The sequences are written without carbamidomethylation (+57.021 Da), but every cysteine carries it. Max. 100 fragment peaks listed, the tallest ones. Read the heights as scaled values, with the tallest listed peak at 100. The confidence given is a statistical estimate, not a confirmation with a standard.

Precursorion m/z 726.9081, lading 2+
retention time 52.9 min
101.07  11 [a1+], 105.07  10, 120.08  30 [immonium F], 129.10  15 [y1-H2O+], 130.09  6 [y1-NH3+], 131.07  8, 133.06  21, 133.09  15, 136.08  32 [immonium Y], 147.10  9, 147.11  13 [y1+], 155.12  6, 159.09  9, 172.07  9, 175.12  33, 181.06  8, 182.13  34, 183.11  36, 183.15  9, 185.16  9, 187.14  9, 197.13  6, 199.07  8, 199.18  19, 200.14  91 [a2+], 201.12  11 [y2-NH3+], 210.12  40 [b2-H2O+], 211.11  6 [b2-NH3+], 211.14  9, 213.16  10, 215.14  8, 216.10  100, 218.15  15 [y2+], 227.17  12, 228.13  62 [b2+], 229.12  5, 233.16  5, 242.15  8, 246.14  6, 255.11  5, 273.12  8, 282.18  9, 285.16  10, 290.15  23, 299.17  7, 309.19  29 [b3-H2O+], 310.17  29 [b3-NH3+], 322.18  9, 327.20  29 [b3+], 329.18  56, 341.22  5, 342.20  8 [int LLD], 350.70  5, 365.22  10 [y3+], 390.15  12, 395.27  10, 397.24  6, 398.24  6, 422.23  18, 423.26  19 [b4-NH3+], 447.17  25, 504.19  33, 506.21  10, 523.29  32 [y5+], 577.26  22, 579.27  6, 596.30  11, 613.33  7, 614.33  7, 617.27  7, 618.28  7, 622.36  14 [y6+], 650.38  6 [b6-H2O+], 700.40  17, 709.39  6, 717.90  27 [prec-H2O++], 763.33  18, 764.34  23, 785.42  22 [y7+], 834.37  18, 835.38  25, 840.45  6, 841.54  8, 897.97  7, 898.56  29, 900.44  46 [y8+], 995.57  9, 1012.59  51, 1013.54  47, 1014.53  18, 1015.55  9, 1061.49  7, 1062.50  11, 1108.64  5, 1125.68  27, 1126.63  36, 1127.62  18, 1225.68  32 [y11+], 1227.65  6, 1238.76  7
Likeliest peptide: QVVLLDYVTGFAK
Probability correct: 99%
Next best: n/a
Mass error: -0.5 ppm; Matched intensity: 36%; Backbone bonds with an ion: 9 of 12; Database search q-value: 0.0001; Precursor neutral mass: 1451.802 Da; Stretches of unproven order: Q1-V2, T9-G10
Probable co-eluting peptide: SQLLNGLPPLVFR [z=2] - 175.12 -> y1+, 216.10 -> b2+, 322.18 -> y2+, 329.18 -> b3+, 613.33 -> b6+, 1012.59 -> y9+, 1125.68 -> y10+, 1238.76 -> y11+

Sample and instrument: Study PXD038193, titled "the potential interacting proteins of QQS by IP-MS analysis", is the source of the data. The sample is from Arabidopsis thaliana. Experimental condition: material: anthers; time: flower stage 12-15; genotype: QQS overexpression (35S:QQS-Flag); extract: anti-FLAG immunoprecipitation. The enzyme used for digestion was trypsin. The instrument in this experiment was LTQ; ions were fragmented by HCD.